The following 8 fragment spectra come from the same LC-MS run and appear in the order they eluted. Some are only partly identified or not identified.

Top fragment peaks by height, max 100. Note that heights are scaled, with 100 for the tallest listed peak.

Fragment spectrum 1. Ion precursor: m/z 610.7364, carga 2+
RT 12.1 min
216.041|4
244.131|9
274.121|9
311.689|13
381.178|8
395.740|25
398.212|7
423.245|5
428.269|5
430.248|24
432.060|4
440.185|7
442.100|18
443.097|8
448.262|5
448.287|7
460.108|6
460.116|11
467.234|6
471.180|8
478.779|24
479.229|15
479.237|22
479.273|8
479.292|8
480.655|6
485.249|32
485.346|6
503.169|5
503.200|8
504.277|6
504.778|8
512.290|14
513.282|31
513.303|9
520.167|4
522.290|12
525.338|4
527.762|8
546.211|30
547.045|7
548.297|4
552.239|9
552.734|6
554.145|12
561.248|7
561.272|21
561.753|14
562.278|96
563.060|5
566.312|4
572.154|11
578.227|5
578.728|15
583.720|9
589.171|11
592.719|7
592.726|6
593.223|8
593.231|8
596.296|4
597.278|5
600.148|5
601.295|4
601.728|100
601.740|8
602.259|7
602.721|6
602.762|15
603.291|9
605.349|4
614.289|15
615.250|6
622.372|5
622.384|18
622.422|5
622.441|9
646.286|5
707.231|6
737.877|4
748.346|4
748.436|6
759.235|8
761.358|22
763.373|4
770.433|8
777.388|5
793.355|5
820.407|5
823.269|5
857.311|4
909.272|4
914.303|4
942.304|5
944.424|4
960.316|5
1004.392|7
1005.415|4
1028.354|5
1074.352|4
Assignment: ESY[Phospho]FESHNK
Confidence: firm
Next best: n/a
PTMs: phosphorylation on Y3
Monoisotopic mass: 1219.4547 Da
Precursor mass error: +2.9 ppm
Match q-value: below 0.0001
Species: Homo sapiens
Measured neutral mass: 1219.458 Da
Ions assigned: 398.212 = y3 +HNK; 485.249 = y4 +S; 614.289 = y5 +E; 761.358 = y6 +F; 381.178 = y6 2+; 1004.392 = y7 +Y[Phospho]; 546.211 = y8 2+ +S; 460.108 = b3 +ESY[Phospho]; 823.269 = b6 +FES; 960.316 = b7 +H; 480.655 = b7 2+; 1074.352 = b8 +N; 244.131 = y2-NH3; 467.234 = y4-H2O; 442.100 = b3-H2O; 589.171 = b4-H2O; 942.304 = b7-H2O; 561.753 = precursor-H3PO4 2+; 601.728 = precursor-H2O 2+; 216.041 = imm Y(ph)

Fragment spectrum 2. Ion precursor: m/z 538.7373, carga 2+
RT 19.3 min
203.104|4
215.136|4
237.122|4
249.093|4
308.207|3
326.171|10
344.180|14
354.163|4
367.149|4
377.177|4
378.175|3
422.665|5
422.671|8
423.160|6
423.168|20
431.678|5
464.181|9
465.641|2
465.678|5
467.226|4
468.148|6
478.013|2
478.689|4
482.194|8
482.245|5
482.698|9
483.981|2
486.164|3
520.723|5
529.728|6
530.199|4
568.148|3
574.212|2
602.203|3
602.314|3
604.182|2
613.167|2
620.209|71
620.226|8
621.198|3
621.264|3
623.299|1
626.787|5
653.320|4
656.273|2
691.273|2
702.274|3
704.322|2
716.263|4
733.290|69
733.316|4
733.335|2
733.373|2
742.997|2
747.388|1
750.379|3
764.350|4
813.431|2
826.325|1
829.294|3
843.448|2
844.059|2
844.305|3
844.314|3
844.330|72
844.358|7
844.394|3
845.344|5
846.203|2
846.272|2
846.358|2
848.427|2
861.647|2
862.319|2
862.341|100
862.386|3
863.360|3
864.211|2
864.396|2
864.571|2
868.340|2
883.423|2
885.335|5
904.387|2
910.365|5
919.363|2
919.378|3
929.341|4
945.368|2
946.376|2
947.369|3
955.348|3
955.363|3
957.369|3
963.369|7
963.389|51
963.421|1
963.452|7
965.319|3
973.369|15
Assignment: LTEIY[Phospho]SDR
Confidence: firm
Next best: n/a
PTMs: phosphorylation on Y5
Monoisotopic mass: 1075.4587 Da
Precursor mass error: +1.2 ppm
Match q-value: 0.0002
Species: Homo sapiens
Measured neutral mass: 1075.460 Da
Ions assigned: 377.177 = y3 +SDR; 620.209 = y4 +Y[Phospho]; 733.290 = y5 +I; 367.149 = y5 2+; 862.341 = y6 +E; 431.678 = y6 2+; 963.389 = y7 +T; 482.194 = y7 2+; 215.136 = b2 +LT; 344.180 = b3 +E; 602.203 = y4-H2O; 716.263 = y5-NH3; 844.330 = y6-H2O; 422.665 = y6-H2O 2+; 423.160 = y6-NH3 2+; 945.368 = y7-H2O; 326.171 = b3-H2O; 529.728 = precursor-H2O 2+; 486.164 = int EIY[Phospho]; 482.698 = y7 2+ M+1

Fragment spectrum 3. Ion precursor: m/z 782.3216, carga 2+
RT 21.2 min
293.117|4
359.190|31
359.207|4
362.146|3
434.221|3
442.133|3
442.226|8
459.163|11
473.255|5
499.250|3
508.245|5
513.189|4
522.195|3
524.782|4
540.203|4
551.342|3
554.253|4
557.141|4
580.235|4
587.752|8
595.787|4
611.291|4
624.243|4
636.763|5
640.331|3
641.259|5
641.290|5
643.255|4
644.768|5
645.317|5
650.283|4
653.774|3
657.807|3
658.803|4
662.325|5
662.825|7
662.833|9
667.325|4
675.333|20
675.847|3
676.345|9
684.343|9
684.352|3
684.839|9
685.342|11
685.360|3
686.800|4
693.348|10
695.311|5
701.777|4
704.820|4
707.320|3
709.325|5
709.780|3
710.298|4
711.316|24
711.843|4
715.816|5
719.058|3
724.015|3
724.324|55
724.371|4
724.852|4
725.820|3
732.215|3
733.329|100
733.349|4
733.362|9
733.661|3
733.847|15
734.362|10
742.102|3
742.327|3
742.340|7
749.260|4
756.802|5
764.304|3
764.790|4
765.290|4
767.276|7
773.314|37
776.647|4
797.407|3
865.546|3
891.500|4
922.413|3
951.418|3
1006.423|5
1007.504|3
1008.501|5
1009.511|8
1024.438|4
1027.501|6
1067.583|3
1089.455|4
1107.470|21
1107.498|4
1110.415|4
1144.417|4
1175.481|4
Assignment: SGMNS[Phospho]PLRTT[Phospho]PDK
Confidence: good
Next best: n/a
PTMs: phosphorylation on S5 and phosphorylation on T10
Monoisotopic mass: 1562.6201 Da
Precursor mass error: +5.4 ppm
Species: Homo sapiens
Measured neutral mass: 1562.629 Da
Ions assigned: 359.190 = y3 +PDK; 540.203 = y4 +T[Phospho]; 641.259 = y5 +T; 1007.504 = y8 +PLR; 587.752 = y9 2+ +S[Phospho]; 644.768 = y10 2+ +N; 710.298 = y11 2+ +M; 557.141 = b5; 767.276 = b7 +PL; 1024.438 = b9 +RT; 442.226 = y4-H3PO4; 522.195 = y4-H2O; 595.787 = y10-H3PO4 2+; 701.777 = y11-NH3 2+; 459.163 = b5-H3PO4; 749.260 = b7-H2O; 1006.423 = b9-H2O; 1107.470 = b10-H3PO4; 733.329 = precursor-H3PO4 2+; 773.314 = precursor-H2O 2+

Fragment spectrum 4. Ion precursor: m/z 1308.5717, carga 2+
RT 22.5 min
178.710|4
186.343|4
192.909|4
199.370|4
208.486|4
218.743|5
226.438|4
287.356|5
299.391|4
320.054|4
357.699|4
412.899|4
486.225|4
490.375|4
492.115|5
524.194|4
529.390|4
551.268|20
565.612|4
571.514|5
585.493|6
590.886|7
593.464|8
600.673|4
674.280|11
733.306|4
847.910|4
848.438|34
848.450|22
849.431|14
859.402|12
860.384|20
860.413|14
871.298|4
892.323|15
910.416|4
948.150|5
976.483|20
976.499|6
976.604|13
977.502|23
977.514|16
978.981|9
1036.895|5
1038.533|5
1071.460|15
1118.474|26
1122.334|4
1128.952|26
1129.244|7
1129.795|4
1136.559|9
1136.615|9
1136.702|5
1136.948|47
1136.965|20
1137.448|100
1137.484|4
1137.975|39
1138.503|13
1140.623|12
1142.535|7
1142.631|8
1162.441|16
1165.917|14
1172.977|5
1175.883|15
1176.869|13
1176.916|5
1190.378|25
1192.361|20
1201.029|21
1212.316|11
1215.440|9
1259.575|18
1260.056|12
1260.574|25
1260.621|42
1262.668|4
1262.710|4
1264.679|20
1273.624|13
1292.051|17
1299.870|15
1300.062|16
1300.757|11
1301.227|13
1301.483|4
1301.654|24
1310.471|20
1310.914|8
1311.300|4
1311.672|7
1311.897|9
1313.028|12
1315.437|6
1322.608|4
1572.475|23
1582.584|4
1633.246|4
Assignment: DTSATSQSVNGS[Phospho]PQAEQPSLESTSK
Confidence: tentative
Next best: DTSATSQS[Phospho]VNGSPQAEQPSLESTSK (speculative)
Localization is not certain.
Measured neutral mass: 2615.129 Da
Ions assigned, taking the likeliest candidate: 551.268 = y5; 848.438 = y8 +PSL; 976.499 = y9 +Q; 1215.440 = b12; 1259.575 = precursor-H3PO4 2+; 1300.062 = precursor-NH3 2+

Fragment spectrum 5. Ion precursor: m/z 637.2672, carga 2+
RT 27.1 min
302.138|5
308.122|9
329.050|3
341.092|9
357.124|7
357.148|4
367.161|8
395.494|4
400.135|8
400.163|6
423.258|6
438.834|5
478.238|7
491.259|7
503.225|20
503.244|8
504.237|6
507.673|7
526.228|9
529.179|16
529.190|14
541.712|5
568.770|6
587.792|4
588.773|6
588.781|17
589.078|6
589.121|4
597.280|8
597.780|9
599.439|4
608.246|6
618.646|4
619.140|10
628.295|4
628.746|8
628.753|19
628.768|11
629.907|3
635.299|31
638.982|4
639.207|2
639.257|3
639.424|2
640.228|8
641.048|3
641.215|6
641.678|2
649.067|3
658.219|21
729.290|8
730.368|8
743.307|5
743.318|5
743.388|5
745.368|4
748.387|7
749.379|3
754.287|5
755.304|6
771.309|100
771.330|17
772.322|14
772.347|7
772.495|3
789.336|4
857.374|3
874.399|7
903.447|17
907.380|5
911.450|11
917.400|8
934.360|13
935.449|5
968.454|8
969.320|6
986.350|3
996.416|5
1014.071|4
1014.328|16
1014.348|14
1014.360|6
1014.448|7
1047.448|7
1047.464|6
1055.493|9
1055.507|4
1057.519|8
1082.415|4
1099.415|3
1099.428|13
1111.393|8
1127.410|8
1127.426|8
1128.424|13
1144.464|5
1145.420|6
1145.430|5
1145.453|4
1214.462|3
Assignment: RY[Phospho]EEIY[Phospho]LK
Confidence: firm
Next best: n/a
PTMs: phosphorylation on Y2 and phosphorylation on Y6
Monoisotopic mass: 1272.5193 Da
Precursor mass error: +0.5 ppm
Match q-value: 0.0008
Species: Homo sapiens
Measured neutral mass: 1272.520 Da
Ions assigned: 503.225 = y3 +Y[Phospho]LK; 745.368 = y5 +EI; 874.399 = y6 +E; 400.135 = b2 +RY[Phospho]; 529.179 = b3 +E; 658.219 = b4 +E; 771.309 = b5 +I; 1014.328 = b6 +Y[Phospho]; 507.673 = b6 2+; 1127.426 = b7 +L; 857.374 = y6-NH3; 1099.415 = y7-H2O; 754.287 = b5-NH3; 743.307 = a5; 1099.428 = a7; 628.753 = precursor-NH3 2+

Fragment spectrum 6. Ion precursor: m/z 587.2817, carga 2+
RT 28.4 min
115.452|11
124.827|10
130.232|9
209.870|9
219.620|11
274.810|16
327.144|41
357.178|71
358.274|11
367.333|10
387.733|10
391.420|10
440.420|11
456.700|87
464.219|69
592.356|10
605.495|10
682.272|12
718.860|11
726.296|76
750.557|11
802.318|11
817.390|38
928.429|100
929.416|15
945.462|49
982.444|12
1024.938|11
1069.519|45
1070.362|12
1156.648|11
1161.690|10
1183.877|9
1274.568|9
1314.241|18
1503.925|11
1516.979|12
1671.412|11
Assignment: DIQTNVY[Phospho]IK
Confidence: fair
Next best: n/a
Measured neutral mass: 1172.549 Da
Ions assigned: 817.390 = y6; 945.462 = y7 +Q; 357.178 = b3 +DIQ; 928.429 = y7-NH3; 464.219 = y7-H2O 2+

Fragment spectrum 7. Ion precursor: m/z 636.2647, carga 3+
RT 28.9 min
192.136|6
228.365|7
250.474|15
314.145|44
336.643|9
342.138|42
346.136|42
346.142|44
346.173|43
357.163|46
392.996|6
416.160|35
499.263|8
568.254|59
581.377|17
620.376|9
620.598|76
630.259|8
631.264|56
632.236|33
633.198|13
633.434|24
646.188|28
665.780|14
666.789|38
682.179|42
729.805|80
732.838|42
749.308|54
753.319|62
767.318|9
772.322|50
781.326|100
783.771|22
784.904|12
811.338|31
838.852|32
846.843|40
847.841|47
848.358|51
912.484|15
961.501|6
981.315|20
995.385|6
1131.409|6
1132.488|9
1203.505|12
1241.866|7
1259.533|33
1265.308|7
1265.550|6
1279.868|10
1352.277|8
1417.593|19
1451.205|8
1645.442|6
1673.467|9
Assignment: DVMGSSAGAGSGEFHVY[Phospho]R
Confidence: good
Next best: n/a
PTMs: phosphorylation on Y17
Monoisotopic mass: 1905.7717 Da
Precursor mass error: +0.3 ppm
Species: Homo sapiens
Measured neutral mass: 1905.772 Da
Ions assigned: 1259.533 = y11; 630.259 = y11 2+; 665.780 = y12 2+ +A; 1417.593 = y13 +S; 781.326 = y15 2+ +GS; 846.843 = y16 2+ +M; 346.142 = b3 +DVM; 772.322 = y15-H2O 2+

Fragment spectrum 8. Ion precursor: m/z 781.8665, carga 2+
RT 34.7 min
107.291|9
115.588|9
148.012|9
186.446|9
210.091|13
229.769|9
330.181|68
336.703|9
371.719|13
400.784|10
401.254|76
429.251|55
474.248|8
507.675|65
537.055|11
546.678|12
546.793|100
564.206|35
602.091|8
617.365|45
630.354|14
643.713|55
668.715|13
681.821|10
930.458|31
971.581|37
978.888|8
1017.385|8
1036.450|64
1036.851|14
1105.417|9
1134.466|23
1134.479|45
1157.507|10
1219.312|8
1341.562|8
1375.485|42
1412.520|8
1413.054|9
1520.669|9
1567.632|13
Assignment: MVVVVSDDY[Phospho]LQSK
Confidence: tentative
Next best: MVVVVSDDYLQS[Phospho]K (speculative)
Localization is not certain.
Measured neutral mass: 1561.718 Da
Ions assigned, taking the likeliest candidate: 1134.466 = y9; 330.181 = b3 +MVV; 429.251 = b4 +V; 1017.385 = y8-H2O

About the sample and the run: The sample under study is from Homo sapiens. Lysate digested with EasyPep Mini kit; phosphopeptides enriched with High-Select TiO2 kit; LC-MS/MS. Sample details: strain: HEK293T; material: cell lysate; extract: TiO2 phosphopeptide enrichment. Digestion: trypsin.